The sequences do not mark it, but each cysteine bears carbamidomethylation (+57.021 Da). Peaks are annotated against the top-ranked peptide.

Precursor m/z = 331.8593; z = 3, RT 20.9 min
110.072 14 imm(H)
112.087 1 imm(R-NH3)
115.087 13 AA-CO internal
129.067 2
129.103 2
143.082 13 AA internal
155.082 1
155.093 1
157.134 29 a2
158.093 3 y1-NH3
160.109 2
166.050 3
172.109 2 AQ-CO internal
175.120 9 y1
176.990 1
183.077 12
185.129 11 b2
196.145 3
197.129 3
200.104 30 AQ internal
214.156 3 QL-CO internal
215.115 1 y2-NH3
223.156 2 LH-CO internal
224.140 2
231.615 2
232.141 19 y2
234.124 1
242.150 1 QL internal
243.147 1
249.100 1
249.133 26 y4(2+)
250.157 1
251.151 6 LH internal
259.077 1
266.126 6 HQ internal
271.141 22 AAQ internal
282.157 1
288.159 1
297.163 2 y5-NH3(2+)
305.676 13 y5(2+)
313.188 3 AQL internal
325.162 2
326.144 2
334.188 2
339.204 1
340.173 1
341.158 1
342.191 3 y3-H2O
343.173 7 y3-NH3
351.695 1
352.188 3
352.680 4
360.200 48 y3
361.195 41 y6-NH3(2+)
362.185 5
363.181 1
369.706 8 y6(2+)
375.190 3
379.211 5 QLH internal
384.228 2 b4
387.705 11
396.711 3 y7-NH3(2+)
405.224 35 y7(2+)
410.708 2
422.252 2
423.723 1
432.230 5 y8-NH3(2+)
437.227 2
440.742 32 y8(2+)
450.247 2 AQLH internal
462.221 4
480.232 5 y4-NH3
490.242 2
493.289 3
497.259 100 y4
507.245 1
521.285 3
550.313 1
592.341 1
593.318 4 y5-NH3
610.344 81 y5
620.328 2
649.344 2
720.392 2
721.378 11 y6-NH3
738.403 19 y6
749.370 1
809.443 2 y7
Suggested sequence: LAAQLHQGR
Est. probability: 99%
Next best: none close
Modified residues: none | Error: +4.5 ppm | Matched intensity: 85% | Cleavages seen: 8 of 8 | Species: Homo sapiens | Neutral mass: 992.556 Da | Residues whose order the peaks leave open: none

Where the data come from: The sample under study is from Homo sapiens. The fragments were produced by HCD.